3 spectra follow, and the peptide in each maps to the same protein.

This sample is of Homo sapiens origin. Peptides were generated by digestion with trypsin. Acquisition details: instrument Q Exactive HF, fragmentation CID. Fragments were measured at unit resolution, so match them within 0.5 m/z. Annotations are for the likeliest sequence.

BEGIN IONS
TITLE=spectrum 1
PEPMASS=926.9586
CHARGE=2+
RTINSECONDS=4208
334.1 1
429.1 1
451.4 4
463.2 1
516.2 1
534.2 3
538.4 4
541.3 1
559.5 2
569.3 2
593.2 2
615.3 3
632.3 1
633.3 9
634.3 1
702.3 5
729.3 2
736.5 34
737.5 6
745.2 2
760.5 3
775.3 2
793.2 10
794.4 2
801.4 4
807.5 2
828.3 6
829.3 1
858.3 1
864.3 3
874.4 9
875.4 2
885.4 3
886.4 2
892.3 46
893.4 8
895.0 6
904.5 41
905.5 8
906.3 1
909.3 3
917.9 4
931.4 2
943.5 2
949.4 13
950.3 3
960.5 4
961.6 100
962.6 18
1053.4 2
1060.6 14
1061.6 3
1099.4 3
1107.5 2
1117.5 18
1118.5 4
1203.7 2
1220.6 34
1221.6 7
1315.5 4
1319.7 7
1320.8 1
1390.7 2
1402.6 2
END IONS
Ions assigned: y(1) +K[TMTpro] (451.4); y(2) +S (538.4); y(4) +PT (736.5); y(5) +A (807.5); y(6) +P (904.5); y(7) +G (961.6); y(8) +V (1060.6); y(9) +C[Carbamidomethyl] (1220.6); y(10) +V (1319.7); y(12)^2+ +EA (760.5); b(5) (534.2); b(6) +V (633.3); b(7) +C[Carbamidomethyl] (793.2); b(8) +V (892.3); b(9) +G (949.4); b(11) +PA (1117.5); b(13) +PT (1315.5); b(14) +S (1402.6); b(6)-H2O (615.3); b(7)-H2O (775.3); b(8)-H2O (874.4); b(11)-H2O (1099.4); a(8) (864.3); p-H2O^2+ (917.9); b(6) isotope (634.3); y(4) isotope (737.5); b(7) isotope (794.4); b(8) isotope (893.4); y(6) isotope (905.5); b(9) isotope (950.3); y(7) isotope (962.6); y(8) isotope (1061.6); b(11) isotope (1118.5); y(9) isotope (1221.6); y(10) isotope (1320.8)
Top hit: M[Oxidation]ADEAVC[Carbamidomethyl]VGPAPTSK[TMTpro] [0.99]

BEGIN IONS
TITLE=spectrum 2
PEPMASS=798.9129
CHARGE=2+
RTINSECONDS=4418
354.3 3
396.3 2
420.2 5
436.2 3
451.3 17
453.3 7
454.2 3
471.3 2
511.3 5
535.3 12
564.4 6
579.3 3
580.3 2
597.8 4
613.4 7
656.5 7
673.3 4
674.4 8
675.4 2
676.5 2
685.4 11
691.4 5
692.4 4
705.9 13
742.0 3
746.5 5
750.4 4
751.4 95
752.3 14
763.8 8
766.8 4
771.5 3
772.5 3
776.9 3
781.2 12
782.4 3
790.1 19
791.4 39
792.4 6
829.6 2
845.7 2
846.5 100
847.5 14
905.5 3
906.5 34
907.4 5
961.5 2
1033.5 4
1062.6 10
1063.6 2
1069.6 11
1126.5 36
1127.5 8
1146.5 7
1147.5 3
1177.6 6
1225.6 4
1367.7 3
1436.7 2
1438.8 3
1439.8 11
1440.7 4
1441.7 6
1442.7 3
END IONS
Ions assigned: y(1) +K[TMTpro] (451.3); y(2) +E (580.3); y(4) +PN (791.4); y(5) +D (906.5); y(6) +Y (1069.6); y(6)^2+ (535.3); y(7) +G (1126.5); y(8) +V (1225.6); y(8)^2+ (613.4); y(10)^2+ +GS (685.4); y(11)^2+ +L (742.0); b(5) (471.3); b(7) +GY (691.4); b(11) (1146.5); b(4)-H2O (354.3); b(5)-H2O (453.3); b(6)-NH3 (511.3); b(7)-H2O (673.3); b(7)-NH3 (674.4); p-H2O^2+ (790.1); b(7)-NH3 isotope (675.4); y(4) isotope (792.4); y(5) isotope (907.4); y(7) isotope (1127.5); b(11) isotope (1147.5)
Top hit: NLGSVGYDPNEK[TMTpro] [0.99]

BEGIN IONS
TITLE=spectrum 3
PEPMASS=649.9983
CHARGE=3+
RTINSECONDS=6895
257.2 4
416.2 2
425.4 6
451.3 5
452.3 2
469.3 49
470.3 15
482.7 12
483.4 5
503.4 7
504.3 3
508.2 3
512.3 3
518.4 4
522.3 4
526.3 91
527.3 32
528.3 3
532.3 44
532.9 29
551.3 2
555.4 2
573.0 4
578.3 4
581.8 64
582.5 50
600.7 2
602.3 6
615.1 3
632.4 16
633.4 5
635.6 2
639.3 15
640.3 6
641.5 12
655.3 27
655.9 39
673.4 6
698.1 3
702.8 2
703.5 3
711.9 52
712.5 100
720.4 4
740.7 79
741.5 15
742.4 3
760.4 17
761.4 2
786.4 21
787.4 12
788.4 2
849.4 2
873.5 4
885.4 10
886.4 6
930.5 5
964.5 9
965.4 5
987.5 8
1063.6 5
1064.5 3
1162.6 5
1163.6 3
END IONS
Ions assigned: y(2) +TH (257.2); y(4) +PD (469.3); y(5) +G (526.3); y(6) +I (639.3); y(7) +F (786.4); y(8) +V (885.4); b(2) +[TMTpro]-C[Carbamidomethyl]L (578.3); b(4) +AA (720.4); b(5) +E (849.4); b(6) +D (964.5); b(6)^2+ (482.7); b(7) +V (1063.6); b(7)^2+ (532.3); b(8) +V (1162.6); b(8)^2+ (581.8); b(9)^2+ +F (655.3); b(10)^2+ +I (711.9); b(11)^2+ +G (740.7); y(4)-H2O (451.3); y(5)-H2O (508.2); y(12)-H2O^2+ (641.5); y(4)-H2O isotope (452.3); y(4) isotope (470.3); y(5) isotope (527.3); y(6) isotope (640.3); y(7) isotope (787.4); y(8) isotope (886.4); b(6) isotope (965.4); b(7) isotope (1064.5); b(8) isotope (1163.6)
Top hit: [TMTpro]-C[Carbamidomethyl]LAAEDVVFIGPDTH [0.99]

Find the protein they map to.
Propionyl-CoA carboxylase alpha chain, mitochondrial (PCCA, P05165).

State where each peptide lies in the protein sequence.
NLGSVGYDPNEK (50-61), MADEAVCVGPAPTSK (105-119), CLAAEDVVFIGPDTH (155-169).

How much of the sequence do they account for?
Together they cover 42 out of 728 residues (6%).